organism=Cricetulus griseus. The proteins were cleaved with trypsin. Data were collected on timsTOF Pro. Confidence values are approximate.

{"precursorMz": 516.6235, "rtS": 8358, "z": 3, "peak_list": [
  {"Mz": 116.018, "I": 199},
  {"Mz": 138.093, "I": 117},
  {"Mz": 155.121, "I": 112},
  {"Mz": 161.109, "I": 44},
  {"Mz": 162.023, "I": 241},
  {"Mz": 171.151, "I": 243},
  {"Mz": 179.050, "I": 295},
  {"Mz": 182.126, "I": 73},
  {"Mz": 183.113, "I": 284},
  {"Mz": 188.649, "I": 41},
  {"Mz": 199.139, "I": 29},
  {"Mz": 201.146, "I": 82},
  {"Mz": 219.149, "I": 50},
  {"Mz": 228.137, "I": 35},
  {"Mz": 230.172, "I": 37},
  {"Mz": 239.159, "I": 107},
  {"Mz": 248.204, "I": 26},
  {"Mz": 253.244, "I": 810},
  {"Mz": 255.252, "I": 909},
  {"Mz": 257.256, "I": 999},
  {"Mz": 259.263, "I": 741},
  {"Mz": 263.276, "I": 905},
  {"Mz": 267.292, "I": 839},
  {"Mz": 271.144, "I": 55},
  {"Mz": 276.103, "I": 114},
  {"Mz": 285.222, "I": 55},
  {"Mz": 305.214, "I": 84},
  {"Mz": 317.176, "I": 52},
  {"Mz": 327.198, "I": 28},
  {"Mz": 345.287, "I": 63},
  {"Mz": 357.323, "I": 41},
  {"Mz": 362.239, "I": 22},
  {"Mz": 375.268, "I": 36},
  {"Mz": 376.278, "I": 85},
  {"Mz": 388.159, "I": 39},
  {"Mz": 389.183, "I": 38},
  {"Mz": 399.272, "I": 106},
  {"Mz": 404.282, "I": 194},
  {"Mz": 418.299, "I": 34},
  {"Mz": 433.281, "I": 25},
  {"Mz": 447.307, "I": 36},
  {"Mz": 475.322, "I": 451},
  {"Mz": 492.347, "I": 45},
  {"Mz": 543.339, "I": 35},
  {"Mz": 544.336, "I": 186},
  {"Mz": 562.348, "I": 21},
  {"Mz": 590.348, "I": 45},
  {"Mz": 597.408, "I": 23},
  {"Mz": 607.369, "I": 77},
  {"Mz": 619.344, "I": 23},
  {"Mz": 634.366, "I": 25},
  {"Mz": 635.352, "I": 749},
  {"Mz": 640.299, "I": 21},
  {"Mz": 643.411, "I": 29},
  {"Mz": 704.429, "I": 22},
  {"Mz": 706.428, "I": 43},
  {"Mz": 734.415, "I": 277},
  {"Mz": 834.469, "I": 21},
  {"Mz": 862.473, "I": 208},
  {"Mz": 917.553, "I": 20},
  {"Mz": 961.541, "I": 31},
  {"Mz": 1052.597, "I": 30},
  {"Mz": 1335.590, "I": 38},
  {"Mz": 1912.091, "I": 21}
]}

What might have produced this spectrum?
[TMTpro]-VAC[Carbamidomethyl]VQVVVIPC[Carbamidomethyl]
Confidence in the match: confident

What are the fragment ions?
179.050 [y1] | 276.103 [y2] | 389.183 [y3] | 404.282 [b1] | 475.322 [b2] | 635.352 [b3] | 734.415 [b4] | 862.473 [b5] | 961.541 [b6] | 305.214 [cleaved tag]

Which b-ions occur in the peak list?
b1, b2, b3, b4, b5 and b6.

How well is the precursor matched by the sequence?
The calculated value is m/z 516.6251, and the resulting error is -3.2 ppm.

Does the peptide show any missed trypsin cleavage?
No site was missed.

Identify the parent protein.
Bifunctional glutamate/proline--tRNA ligase (EPRS1, Q7SIA2), residues 1298 to 1308; number of other genes with the same peptide: 1.